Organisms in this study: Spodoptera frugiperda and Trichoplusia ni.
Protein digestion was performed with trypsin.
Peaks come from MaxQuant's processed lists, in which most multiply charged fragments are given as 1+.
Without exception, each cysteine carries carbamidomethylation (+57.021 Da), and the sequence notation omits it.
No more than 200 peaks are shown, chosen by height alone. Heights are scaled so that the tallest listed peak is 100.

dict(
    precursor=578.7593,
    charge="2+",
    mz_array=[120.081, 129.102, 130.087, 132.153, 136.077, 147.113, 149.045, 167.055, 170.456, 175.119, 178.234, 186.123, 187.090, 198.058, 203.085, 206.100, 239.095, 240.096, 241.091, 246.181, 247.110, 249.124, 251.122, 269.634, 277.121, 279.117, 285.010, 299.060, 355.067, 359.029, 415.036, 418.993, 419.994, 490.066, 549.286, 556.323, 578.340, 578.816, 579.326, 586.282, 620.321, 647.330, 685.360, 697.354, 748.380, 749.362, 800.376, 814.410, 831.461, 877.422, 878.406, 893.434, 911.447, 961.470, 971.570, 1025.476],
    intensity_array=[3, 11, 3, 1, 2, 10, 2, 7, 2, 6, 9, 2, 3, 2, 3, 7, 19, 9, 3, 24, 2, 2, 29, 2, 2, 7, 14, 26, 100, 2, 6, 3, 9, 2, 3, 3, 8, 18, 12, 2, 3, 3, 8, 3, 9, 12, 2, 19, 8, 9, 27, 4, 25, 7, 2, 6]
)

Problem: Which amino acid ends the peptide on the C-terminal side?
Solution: Arginine [R].

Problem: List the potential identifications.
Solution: {"MFEEAQM(ox)VR": 0.99}

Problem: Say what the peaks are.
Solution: imm. F = 120.081, y1 = 175.119, a2 = 251.122, b2 = 279.117, y4 = 549.286, y5-CH4SO = 556.323, y5 = 620.321, y6 = 749.362, y7-CH4SO = 814.410, y7 = 878.406, y8 = 1025.476

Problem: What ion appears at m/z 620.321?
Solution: m/z 620.321 represents y5, namely the last 5 residues (AQMVR), charge 1+.